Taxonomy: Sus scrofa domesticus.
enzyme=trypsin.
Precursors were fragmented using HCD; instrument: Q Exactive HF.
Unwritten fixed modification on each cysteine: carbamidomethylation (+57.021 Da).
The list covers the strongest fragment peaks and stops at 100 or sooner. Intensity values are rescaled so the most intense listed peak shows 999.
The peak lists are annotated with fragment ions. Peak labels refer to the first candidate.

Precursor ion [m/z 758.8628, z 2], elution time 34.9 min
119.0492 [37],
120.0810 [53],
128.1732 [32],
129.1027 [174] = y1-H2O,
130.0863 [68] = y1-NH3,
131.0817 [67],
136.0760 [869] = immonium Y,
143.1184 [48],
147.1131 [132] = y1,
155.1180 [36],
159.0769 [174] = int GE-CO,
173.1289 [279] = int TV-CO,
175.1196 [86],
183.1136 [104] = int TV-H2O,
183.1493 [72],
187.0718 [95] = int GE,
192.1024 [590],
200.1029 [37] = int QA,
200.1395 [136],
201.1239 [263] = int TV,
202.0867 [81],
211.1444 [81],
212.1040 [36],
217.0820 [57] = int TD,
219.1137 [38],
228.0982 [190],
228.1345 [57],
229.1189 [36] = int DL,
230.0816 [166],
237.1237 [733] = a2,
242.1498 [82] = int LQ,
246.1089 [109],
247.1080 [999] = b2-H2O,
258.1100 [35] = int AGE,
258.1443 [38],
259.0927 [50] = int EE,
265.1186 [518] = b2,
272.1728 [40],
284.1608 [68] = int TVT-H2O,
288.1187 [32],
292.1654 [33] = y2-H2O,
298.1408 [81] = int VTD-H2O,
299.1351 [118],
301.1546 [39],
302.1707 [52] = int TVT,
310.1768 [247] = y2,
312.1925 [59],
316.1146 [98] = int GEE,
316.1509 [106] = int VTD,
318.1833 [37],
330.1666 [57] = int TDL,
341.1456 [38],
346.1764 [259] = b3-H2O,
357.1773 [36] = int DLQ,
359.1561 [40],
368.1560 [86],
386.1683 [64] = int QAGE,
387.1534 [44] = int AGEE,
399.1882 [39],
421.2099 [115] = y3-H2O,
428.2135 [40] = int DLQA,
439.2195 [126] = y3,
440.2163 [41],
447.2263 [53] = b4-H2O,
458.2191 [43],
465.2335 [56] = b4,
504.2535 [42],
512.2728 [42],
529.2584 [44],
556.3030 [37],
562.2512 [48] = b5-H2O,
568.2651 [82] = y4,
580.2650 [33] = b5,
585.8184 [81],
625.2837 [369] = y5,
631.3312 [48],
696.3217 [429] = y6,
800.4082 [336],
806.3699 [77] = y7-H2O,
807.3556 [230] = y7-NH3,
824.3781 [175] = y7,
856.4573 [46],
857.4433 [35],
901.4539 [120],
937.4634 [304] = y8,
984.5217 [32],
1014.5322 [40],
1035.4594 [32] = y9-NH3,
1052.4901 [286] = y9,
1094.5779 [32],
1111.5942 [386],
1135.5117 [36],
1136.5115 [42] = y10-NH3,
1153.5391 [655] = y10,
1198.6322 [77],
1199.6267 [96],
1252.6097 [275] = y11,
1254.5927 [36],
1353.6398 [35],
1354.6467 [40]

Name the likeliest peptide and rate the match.
YTVTDLQAGEEYK, probability 99%

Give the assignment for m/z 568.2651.
You are looking at y4 at m/z 568.2651, which corresponds to the last 4 residues (EEYK), charge 1+.

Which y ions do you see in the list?
y1, y2, y3, y4, y5, y6, y7, y8, y9, y10 and y11.